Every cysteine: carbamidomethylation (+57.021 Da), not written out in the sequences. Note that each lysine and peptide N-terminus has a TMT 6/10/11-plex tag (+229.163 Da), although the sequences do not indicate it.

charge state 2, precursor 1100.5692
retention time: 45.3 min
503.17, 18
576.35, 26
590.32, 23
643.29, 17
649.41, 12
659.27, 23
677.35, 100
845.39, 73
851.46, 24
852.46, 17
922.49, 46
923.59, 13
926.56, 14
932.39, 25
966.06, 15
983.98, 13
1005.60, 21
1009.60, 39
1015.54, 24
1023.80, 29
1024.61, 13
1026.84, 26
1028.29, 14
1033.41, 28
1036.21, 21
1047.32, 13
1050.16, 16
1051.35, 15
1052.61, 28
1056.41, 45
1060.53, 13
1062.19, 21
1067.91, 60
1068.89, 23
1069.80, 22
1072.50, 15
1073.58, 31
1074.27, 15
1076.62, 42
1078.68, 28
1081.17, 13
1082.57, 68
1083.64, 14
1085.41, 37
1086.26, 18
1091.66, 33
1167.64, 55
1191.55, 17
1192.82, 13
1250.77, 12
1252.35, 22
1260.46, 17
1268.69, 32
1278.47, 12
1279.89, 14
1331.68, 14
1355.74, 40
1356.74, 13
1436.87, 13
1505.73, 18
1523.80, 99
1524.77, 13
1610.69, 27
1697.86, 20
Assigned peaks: 576.35 = y3 +SLK, 851.46 = y6 +SST, 922.49 = y7 +A, 1009.60 = y8 +S, 1167.64 = y10 +AS, 1268.69 = y11 +T, 1355.74 = y12 +S, 1523.80 = y14 +PA, 1610.69 = y15 +S, 1697.86 = y16 +S, 503.17 = b3 +DAS, 590.32 = b4 +S, 845.39 = b7 +SPA, 932.39 = b8 +S, 1033.41 = b9 +T, 1191.55 = b11 +AS, 1278.47 = b12 +S, 659.27 = b5-H2O, 1015.54 = b9-H2O, 1331.68 = b13-H2O, 677.35 = b5 or y4, 1505.73 = y14-H2O or b15-H2O, 1091.66 = p-H2O(2+), 923.59 = y7 iso1, 1356.74 = y12 iso1, 1524.77 = y14 iso1
Matches: {"DASSSPASTASSASSTSLK": "very strong, 99%"}
Modifications: only the fixed ones
Error: -1.5 ppm
Cleavages seen: 10 of 18
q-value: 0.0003

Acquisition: Sample origin: Homo sapiens. Protein cleavage by trypsin. Fragmentation by CID; spectra measured on Orbitrap Fusion Lumos. Low-resolution MS/MS; allow 0.5 m/z on fragment masses.